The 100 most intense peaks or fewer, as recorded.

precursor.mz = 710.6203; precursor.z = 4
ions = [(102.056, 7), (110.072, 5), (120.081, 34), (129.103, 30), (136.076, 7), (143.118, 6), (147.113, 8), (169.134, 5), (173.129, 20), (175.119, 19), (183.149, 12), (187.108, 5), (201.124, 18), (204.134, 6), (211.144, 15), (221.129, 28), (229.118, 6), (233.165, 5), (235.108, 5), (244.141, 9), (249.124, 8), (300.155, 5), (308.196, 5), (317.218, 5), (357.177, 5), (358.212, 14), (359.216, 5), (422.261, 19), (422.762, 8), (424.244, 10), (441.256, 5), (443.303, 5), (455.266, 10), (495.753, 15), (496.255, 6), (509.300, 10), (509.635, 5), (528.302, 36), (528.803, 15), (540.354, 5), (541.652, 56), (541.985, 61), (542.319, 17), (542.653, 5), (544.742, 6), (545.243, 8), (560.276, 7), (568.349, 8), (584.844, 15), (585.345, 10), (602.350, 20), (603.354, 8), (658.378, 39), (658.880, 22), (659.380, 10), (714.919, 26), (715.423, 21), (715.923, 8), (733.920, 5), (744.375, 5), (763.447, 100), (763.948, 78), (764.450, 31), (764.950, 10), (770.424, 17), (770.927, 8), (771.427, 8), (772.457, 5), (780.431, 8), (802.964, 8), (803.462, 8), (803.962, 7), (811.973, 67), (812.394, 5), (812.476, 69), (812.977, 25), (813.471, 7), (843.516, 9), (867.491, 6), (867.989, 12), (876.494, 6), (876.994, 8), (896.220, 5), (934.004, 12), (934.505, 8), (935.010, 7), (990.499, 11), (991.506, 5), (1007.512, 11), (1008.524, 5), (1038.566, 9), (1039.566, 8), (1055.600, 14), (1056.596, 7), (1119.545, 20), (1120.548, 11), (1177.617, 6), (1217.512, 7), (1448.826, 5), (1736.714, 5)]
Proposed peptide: RSS[+79.9663]KSFSLDEPPLFIPDNIATIRR
Estimated probability: 0.70
Other possibilities: RSSKS[+79.9663]FSLDEPPLFIPDNIATIRR 0.20; RS[+79.9663]SKSFSLDEPPLFIPDNIATIRR 0.05
The site of the modification is ambiguous.
Protein match: PHD finger protein 3 (PHF3, Q92576)
Protein positions: 676-699
Peak labels (first sequence): 175.12 (y1) | 843.52 (y7) | 422.26 (y7++) | 1055.60 (y9) | 528.30 (y9++) | 584.84 (y10++) | 658.38 (y11++) | 714.92 (y12++) | 763.45 (y13++) | 509.30 (y13+++) | 811.97 (y14++) | 541.65 (y14+++) | 876.49 (y15++) | 934.00 (y16++) | 244.14 (b2) | 544.74 (b9++) | 1217.51 (b10) | 1038.57 (y9-NH3) | 802.96 (y14-H2O++) | 803.46 (y14-NH3++) | 867.49 (y15-H2O++) | 867.99 (y15-NH3++) | 441.26 (b4-H3PO4) | 990.50 (b9-H3PO4) | 495.75 (b9-H3PO4++) | 1119.55 (b10-H3PO4) | 560.28 (b10-H3PO4++) | 173.13 (internal SL-CO) | 183.15 (internal PL-CO) | 201.12 (internal SL) | 211.14 (internal PL) | 229.12 (internal LD) | 235.11 (internal SF) | 308.20 (internal PPL) | 358.21 (internal PLF) | 455.27 (internal PPLF) | 568.35 (internal PPLFI) | 102.06 (immonium E) | 120.08 (immonium F) | 359.22 (internal PLF 13C) | 422.76 (y7++ 13C) | 496.26 (b9-H3PO4++ 13C) | 509.64 (y13+++ 13C) | 528.80 (y9++ 13C) | 541.99 (y14+++ 13C) | 542.32 (y14+++ 13C2) | 542.65 (y14+++ 13C3) | 545.24 (b9++ 13C) | 585.35 (y10++ 13C) | 658.88 (y11++ 13C) | 659.38 (y11++ 13C2) | 715.42 (y12++ 13C) | 715.92 (y12++ 13C2) | 763.95 (y13++ 13C) | 764.45 (y13++ 13C2) | 764.95 (y13++ 13C3) | 803.96 (y14-NH3++ 13C) | 812.48 (y14++ 13C) | 812.98 (y14++ 13C2) | 813.47 (y14++ 13C3) | 876.99 (y15++ 13C) | 934.51 (y16++ 13C) | 935.01 (y16++ 13C2) | 991.51 (b9-H3PO4 13C) | 1039.57 (y9-NH3 13C) | 1056.60 (y9 13C) | 1120.55 (b10-H3PO4 13C)

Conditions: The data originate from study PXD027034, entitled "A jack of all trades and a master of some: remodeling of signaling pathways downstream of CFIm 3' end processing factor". Origin (species): Homo sapiens. Sample conditions: material: cultured cells (cell line). The data come from Q Exactive HF.